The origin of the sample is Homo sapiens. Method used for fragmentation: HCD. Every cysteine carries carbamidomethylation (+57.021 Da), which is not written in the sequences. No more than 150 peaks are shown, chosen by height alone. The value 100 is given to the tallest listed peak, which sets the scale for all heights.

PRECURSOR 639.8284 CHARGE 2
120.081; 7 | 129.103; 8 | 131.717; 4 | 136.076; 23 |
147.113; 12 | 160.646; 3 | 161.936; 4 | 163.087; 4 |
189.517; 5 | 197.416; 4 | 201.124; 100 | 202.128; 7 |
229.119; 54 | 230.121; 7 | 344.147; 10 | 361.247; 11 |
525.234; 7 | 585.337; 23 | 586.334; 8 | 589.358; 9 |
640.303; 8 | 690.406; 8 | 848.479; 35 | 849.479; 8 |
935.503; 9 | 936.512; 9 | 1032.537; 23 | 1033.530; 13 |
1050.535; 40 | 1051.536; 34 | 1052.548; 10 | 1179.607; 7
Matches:
* VEDSGTTVETIK [0.99]
Mass error: +5.6 ppm
Share of listed intensity explained: 72%
Source protein: E3 ubiquitin-protein ligase BRE1A (RNF20, Q5VTR2)
Residues: 25-36
Organism: Homo sapiens
Residues whose order the peaks leave open: V1-E2, G5-T6, V8-E9, T10-I11
Matched peaks: y1 (147.113), y3 (361.247), y5 (589.358), y6 (690.406), y8 (848.479), y9 (935.503), y10 (1050.535), b2 (229.119), b3 (344.147), y1-H2O (129.103), a2 (201.124), a2 M+1 (202.128), b2 M+1 (230.121), y8 M+1 (849.479), y9 M+1 (936.512), y10 M+1 (1051.536), y10 M+2 (1052.548)